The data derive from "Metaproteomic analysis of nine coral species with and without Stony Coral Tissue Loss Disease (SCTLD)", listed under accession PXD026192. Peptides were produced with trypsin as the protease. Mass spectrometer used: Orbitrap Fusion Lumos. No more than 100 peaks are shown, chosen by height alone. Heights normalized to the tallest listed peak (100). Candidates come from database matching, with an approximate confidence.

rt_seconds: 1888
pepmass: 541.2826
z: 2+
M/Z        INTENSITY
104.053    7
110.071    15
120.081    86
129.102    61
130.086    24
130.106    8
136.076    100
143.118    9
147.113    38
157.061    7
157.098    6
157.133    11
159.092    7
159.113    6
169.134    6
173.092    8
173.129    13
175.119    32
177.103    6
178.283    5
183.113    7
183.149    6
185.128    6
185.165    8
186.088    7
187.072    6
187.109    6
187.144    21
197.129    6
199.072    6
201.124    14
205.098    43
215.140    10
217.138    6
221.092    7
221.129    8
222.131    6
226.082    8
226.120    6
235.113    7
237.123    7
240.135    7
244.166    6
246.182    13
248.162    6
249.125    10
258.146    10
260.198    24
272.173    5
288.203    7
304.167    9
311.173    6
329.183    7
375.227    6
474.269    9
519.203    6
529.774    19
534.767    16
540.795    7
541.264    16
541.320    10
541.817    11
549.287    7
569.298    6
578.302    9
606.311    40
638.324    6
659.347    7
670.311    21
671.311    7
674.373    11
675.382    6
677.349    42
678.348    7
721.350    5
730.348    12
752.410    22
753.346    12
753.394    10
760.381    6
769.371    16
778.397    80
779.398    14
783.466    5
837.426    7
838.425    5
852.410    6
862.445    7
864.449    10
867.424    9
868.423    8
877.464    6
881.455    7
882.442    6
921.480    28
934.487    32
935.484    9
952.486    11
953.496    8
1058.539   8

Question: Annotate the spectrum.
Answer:
y1: 147.113
y2: 260.198
y3: 375.227
y5: 549.287
y6: 606.311
y7: 677.349
y8: 778.397
y9: 877.464
y10: 934.487
b2: 205.098
b3: 304.167
y1-H2O: 129.102
y1-NH3: 130.086
y8-H2O: 760.381
a2: 177.103
int. GVT-H2O: 240.135
int. GVT: 258.146
int. GVTA: 329.183
imm(F): 120.081
y1-H2O+i: 130.106
y7+i: 678.348
y8+i: 779.398
y10+i: 935.484

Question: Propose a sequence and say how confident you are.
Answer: FGVTAGSSDLK [firm]

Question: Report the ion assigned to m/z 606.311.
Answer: Ion y6 is the peak at m/z 606.311: the last 6 residues (GSSDLK), charge 1+.

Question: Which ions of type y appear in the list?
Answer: y1, y2, y3, y5, y6, y7, y8, y9 and y10.